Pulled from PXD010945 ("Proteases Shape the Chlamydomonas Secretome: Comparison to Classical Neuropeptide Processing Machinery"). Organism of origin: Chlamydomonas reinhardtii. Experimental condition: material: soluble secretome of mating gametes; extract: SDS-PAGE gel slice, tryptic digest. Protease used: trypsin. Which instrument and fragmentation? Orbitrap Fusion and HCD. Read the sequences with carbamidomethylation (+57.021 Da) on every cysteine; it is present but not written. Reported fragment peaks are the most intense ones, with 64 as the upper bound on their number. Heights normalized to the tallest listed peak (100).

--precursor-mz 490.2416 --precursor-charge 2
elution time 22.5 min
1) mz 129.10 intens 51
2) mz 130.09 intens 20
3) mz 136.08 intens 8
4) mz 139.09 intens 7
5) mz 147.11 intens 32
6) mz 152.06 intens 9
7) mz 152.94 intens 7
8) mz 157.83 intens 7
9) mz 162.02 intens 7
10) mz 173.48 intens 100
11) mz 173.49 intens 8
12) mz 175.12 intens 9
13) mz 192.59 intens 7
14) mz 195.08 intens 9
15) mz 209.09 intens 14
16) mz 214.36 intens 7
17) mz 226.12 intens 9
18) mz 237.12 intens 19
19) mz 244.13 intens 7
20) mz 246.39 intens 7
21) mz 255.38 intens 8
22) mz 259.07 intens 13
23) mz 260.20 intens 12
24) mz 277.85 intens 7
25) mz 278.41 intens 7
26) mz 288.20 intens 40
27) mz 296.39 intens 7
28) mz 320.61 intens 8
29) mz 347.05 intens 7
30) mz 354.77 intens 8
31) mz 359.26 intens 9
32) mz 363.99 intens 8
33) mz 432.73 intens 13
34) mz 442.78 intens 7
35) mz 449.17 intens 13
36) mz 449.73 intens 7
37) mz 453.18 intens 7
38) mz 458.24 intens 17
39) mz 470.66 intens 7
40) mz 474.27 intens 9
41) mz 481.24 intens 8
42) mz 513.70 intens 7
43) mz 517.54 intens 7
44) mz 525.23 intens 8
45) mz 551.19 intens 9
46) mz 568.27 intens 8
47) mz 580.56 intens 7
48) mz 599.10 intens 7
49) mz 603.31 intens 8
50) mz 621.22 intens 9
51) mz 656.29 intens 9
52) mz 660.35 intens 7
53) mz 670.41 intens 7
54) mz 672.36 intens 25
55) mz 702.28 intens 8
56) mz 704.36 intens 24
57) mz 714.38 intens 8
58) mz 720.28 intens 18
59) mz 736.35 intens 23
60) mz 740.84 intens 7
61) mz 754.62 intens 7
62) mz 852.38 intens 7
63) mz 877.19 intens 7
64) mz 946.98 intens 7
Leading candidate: DKDM(+15.99)DVLK
P(correct): 99%
Modified residues: oxidation on M4 | Calculated monoisotopic mass: 978.4692 Da | Mass error: -0.6 ppm | From protein: Uncharacterized protein (CHLRE_09g416350v5, A8J513) | Taxon: Chlamydomonas reinhardtii | Observed mass: 978.469 Da | Order not fixed by the main ion series: D3-D5
Assigned peaks: 147.11 [y1] | 260.20 [y2] | 359.26 [y3] | 736.35 [y6] | 432.73 [y7(2+)] | 244.13 [b2] | 621.22 [b5] | 720.28 [b6] | 129.10 [y1-18] | 130.09 [y1-17] | 672.36 [y6-64] | 226.12 [b2-18] | 656.29 [b6-64] | 702.28 [b6-18] | 458.24 [precursor-64(2+)] | 481.24 [precursor-18(2+)]